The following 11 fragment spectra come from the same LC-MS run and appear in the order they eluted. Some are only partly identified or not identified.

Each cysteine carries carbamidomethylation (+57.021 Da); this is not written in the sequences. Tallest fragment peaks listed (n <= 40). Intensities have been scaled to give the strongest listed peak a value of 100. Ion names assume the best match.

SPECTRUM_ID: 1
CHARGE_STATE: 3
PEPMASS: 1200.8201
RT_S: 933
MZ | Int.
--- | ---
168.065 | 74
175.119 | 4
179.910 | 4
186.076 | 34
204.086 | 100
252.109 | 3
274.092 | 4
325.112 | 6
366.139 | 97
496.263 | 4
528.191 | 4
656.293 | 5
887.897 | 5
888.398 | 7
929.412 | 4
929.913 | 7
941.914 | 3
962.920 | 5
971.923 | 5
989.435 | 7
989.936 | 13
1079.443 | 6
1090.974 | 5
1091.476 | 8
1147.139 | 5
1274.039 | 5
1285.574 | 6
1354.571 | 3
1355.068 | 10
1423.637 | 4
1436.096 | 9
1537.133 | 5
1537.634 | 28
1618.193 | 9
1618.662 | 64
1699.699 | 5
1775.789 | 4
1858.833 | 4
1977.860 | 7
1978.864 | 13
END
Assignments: 168.07 HexNAc-2H2O, 175.12 y1, 186.08 HexNAc-H2O, 204.09 HexNAc, 252.11 b2, 366.14 HexHexNAc, 496.26 y4, 528.19 Hex2HexNAc, 656.29 y5, 887.90 Y0 2+, 888.40 Y0 2+ isotope, 989.44 Y1 2+, 989.94 Y1 2+ isotope, 1090.97 Y2 2+, 1091.48 Y2 2+ isotope, 1285.57 y11, 1977.86 Y1, 1978.86 Y1 isotope
Proposed peptide: NHTHGACLVECPSHR plus an N-glycan near 1826 Da; its composition is open, probable
Observed mass: 3599.438 Da

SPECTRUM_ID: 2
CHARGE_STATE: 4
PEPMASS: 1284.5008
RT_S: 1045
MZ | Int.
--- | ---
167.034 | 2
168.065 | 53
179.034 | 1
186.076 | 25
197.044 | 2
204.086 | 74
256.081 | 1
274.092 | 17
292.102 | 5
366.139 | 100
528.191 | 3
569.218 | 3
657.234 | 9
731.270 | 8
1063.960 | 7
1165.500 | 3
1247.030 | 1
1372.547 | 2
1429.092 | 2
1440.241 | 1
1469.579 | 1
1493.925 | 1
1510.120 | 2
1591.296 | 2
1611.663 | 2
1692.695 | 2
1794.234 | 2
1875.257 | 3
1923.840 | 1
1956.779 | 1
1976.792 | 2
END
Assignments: no ion series assigned
Proposed peptide: not identified
Observed mass: 5133.974 Da

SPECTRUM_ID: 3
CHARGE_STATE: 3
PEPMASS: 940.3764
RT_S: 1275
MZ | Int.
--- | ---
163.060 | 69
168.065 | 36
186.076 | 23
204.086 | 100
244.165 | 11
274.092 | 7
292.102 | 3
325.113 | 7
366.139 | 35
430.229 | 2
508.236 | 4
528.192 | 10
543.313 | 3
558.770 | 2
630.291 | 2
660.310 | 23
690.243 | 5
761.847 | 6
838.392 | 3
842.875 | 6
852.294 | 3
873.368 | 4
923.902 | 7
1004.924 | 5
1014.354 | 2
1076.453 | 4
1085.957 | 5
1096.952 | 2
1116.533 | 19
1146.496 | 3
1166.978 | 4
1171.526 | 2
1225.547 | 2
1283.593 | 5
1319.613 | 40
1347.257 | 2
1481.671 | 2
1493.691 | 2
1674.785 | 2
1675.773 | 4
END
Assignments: 168.07 HexNAc-2H2O, 186.08 HexNAc-H2O, 204.09 HexNAc, 244.17 y2, 366.14 HexHexNAc, 430.23 y4, 508.24 Y2 3+, 528.19 Hex2HexNAc, 543.31 y5, 558.77 Y0 2+, 660.31 Y1 2+, 761.85 Y2 2+, 842.88 Y3 2+, 873.37 b8, 923.90 Y4 2+, 1004.92 Y5 2+, 1116.53 Y0, 1319.61 Y1
Proposed peptide: NECGILADPK plus an N-glycan near 1703 Da; its composition is open, probable
Observed mass: 2818.107 Da

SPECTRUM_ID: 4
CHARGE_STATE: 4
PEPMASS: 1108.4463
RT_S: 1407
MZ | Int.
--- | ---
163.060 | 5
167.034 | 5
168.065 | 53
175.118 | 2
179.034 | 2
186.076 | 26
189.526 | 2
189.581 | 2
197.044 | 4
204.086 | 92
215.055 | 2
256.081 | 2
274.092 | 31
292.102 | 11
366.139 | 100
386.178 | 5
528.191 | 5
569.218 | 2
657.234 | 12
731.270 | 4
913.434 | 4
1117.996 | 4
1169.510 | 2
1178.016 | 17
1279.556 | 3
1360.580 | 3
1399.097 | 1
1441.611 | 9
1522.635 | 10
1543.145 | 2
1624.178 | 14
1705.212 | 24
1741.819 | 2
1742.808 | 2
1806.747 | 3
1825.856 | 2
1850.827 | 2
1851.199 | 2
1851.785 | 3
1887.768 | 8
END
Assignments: no ion series assigned
Proposed peptide: no peptide assigned
Observed mass: 4429.756 Da

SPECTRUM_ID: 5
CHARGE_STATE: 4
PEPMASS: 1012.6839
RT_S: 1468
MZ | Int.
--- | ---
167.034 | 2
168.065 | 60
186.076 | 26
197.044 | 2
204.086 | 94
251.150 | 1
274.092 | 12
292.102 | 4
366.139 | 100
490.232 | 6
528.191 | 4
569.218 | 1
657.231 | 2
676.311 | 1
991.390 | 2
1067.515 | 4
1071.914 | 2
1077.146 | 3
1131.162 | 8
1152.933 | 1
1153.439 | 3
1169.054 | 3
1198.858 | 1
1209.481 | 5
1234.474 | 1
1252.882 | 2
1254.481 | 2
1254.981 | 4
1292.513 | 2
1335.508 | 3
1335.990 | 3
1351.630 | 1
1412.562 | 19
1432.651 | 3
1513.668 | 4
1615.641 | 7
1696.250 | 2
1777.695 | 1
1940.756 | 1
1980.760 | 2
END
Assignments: no ion series assigned
Proposed peptide: no confident match
Observed mass: 4046.706 Da

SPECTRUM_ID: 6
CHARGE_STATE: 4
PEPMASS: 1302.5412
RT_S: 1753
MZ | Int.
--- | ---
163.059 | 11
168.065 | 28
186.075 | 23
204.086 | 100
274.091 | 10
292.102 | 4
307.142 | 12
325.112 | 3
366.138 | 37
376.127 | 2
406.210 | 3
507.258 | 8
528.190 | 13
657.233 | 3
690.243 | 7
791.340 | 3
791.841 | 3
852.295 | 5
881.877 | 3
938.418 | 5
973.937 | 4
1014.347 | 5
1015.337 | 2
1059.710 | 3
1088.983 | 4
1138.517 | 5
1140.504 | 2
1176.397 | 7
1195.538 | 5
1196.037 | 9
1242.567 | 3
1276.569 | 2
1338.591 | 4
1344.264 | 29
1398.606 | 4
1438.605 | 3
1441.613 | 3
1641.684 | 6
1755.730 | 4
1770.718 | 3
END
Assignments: 168.07 HexNAc-2H2O, 186.08 HexNAc-H2O, 204.09 HexNAc, 307.14 y2, 366.14 HexHexNAc, 376.13 b3, 406.21 y3, 507.26 y4, 528.19 Hex2HexNAc, 791.34 b14-H2O 2+, 791.84 b14-H2O 2+ isotope, 881.88 b15 2+, 938.42 b16 2+, 973.94 b17 2+, 1088.98 b19 2+, 1138.52 b20 2+, 1195.54 b21 2+, 1196.04 b21 2+ isotope, 1276.57 Y0 3+, 1344.26 Y1 3+, 1438.61 y12, 1441.61 b12
Proposed peptide: CSQKPVTHCVEDGTYLATEVNPADTCCNITVCK, glycosylated (about 1378 Da of glycan, composition uncertain), taking the precursor as the M+1 isotope peak, probable
Observed mass: 5206.136 Da

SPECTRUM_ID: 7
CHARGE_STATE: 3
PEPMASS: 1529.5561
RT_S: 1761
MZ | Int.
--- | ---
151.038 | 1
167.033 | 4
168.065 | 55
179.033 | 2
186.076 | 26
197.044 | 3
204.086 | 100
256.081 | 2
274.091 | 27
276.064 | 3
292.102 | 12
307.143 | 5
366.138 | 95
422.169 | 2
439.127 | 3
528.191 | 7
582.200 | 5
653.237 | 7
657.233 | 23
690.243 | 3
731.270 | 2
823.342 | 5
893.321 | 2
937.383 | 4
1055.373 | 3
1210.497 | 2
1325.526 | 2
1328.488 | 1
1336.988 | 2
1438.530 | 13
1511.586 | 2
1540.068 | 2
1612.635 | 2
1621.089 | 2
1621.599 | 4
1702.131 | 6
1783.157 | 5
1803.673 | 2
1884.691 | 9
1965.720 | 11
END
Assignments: 168.07 HexNAc-2H2O, 186.08 HexNAc-H2O, 204.09 HexNAc, 274.09 NeuAc-H2O, 276.06 b2, 292.10 NeuAc, 307.14 y2, 366.14 HexHexNAc, 422.17 y3, 439.13 b3, 528.19 Hex2HexNAc, 582.20 y4, 653.24 y5, 657.23 HexHexNAcNeuAc, 823.34 y7, 937.38 y8, 1210.50 y10, 1325.53 y11, 1336.99 Y0 2+, 1438.53 Y1 2+, 1511.59 y13, 1540.07 Y2 2+, 1612.64 y14, 1621.09 Y3 2+, 1621.60 Y3 2+ isotope, 1702.13 Y4 2+, 1783.16 Y5 2+
Proposed peptide: CDYYGCN[Glycan:HexNAc4Hex5NeuAc1]QTADDCLNGLACDCK, probable
Modifications: an N-glycan of composition HexNAc4Hex5NeuAc1 on N7
Error: -0.3 ppm
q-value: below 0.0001
Observed mass: 4585.646 Da

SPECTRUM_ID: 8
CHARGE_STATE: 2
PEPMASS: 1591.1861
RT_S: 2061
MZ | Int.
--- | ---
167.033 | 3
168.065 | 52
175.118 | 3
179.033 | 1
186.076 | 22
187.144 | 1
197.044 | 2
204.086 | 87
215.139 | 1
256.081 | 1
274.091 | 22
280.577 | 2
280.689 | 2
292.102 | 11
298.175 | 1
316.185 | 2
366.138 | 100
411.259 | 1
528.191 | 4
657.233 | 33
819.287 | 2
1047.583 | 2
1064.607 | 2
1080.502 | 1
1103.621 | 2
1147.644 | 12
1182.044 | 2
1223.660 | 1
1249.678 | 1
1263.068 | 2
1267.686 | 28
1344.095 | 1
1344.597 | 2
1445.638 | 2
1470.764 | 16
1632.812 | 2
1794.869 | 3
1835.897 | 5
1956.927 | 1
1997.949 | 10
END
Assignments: 168.07 HexNAc-2H2O, 175.12 y1, 186.08 HexNAc-H2O, 187.14 a2, 204.09 HexNAc, 215.14 b2, 274.09 NeuAc-H2O, 292.10 NeuAc, 298.18 b3-H2O, 316.19 b3, 366.14 HexHexNAc, 411.26 b4-H2O, 528.19 Hex2HexNAc, 657.23 HexHexNAcNeuAc, 1064.61 Y0, 1267.69 Y1, 1470.76 Y2, 1632.81 Y3, 1794.87 Y4, 1956.93 Y5
Proposed peptide: TLTLFN[Glycan:HexNAc5Hex5NeuAc1]VTR, probable
Modifications: an N-glycan of composition HexNAc5Hex5NeuAc1 on N6
Error: -0.4 ppm
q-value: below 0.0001
Observed mass: 3180.358 Da

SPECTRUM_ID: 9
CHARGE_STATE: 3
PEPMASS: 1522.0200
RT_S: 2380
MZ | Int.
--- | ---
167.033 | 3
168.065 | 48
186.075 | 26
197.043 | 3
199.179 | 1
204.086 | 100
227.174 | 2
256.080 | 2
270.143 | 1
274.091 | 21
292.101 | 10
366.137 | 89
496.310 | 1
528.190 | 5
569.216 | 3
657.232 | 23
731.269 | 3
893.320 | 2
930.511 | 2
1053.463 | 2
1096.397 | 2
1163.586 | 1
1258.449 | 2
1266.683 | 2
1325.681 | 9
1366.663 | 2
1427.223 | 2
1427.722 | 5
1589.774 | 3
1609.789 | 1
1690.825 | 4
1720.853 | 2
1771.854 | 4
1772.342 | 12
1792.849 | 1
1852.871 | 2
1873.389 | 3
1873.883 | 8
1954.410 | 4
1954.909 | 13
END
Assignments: no ion series assigned
Proposed peptide: unidentified
Observed mass: 4563.038 Da

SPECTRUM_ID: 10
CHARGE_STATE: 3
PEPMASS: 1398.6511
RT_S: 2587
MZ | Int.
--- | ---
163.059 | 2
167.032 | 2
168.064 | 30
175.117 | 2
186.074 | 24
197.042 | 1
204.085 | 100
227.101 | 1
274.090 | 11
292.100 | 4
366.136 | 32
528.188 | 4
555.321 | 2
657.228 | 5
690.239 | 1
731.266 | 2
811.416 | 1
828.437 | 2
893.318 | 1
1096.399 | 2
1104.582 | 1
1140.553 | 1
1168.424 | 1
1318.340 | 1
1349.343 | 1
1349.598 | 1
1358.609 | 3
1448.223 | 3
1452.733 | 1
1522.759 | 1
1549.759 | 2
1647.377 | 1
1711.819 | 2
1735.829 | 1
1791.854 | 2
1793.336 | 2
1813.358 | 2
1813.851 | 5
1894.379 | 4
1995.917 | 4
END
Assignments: no ion series assigned
Proposed peptide: no peptide assigned
Observed mass: 4192.931 Da

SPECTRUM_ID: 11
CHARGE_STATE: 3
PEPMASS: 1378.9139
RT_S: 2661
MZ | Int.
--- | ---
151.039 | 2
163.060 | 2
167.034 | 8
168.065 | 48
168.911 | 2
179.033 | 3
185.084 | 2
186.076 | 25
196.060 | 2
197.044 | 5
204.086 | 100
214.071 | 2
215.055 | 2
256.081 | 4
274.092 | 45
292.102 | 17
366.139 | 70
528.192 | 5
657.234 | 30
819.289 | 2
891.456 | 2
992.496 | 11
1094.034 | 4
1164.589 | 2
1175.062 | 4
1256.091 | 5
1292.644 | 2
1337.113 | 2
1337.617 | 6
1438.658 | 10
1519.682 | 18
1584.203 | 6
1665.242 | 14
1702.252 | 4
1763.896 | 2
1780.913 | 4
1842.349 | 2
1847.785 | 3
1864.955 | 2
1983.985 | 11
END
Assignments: no ion series assigned
Proposed peptide: no reliable match
Observed mass: 4133.720 Da

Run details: Peptides were produced with trypsin as the protease. The method of fragmentation was HCD.